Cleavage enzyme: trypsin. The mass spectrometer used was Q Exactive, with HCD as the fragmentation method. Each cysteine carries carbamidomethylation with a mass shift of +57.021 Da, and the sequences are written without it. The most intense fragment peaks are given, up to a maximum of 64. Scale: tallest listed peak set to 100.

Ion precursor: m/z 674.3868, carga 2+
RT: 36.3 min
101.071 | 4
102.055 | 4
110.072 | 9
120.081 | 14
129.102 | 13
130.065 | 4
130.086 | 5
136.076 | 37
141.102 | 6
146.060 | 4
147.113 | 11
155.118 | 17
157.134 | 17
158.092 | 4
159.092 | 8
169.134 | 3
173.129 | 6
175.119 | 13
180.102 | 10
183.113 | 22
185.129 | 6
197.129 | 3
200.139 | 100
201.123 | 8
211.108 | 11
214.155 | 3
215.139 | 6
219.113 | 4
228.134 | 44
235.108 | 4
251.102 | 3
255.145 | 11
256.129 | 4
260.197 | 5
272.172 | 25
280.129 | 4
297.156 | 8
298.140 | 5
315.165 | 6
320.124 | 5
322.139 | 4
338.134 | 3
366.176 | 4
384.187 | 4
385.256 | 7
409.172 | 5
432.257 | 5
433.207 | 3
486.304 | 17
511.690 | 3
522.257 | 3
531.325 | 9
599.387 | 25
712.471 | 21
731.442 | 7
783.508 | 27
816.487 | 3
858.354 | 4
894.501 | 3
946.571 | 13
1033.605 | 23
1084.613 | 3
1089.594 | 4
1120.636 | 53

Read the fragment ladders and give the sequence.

From precursor m/z 674.3868 and charge 2+, the neutral mass comes to 1346.759 Da.

y series from the C-terminal end, starting value H2O + H+ (19.018):
y1 175.119: +156.101 = R
y2 272.172: +97.053 = P
y3 385.256: +113.084 = L/I
y4 486.304: +101.048 = T
y5 599.387: +113.083 = L/I
y6 712.471: +113.084 = L/I
y7 783.508: +71.037 = A
y8 946.571: +163.063 = Y
y9 1033.605: +87.034 = S
y10 1120.636: +87.031 = S
Last y ion to MH+: 227.13 = possibly A + R, or L/I + N, or Q + V

Start at 1.007 (a proton) and follow the b series from the N-terminus:
b2 228.134: +227.127 = possibly A + R, or L/I + N, or Q + V
b3 315.165: +87.031 = S

Result: [227.127]SSYALLTLPR, incomplete where a mass is shown. I and L are not distinguished.

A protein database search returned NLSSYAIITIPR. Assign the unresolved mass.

227.127 = NL (calculated 227.127)
Total: 1346.756 Da calculated, 1346.759 Da from the precursor.

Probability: 0.99
Assigned peaks:
m/z 136.076: immonium Y
m/z 157.134: internal-AI-CO
m/z 158.092: y1-NH3
m/z 173.129: internal-LS-CO
m/z 175.119: y1
m/z 183.113: internal-LS-H2O
m/z 185.129: internal-AI
m/z 197.129: internal-IT-H2O
m/z 200.139: a2
m/z 201.123: internal-LS
m/z 211.108: b2-NH3
m/z 215.139: internal-IT
m/z 228.134: b2
m/z 235.108: internal-YA
m/z 251.102: internal-SY
m/z 255.145: y2-NH3
m/z 272.172: y2
m/z 297.156: b3-H2O
m/z 298.140: b3-NH3
m/z 315.165: b3
m/z 320.124: internal-SSY-H2O
m/z 322.139: internal-SYA
m/z 338.134: internal-SSY
m/z 384.187: b4-H2O
m/z 385.256: y3
m/z 409.172: internal-SSYA
m/z 486.304: y4
m/z 599.387: y5
m/z 712.471: y6
m/z 783.508: y7
m/z 946.571: y8
m/z 1033.605: y9
m/z 1120.636: y10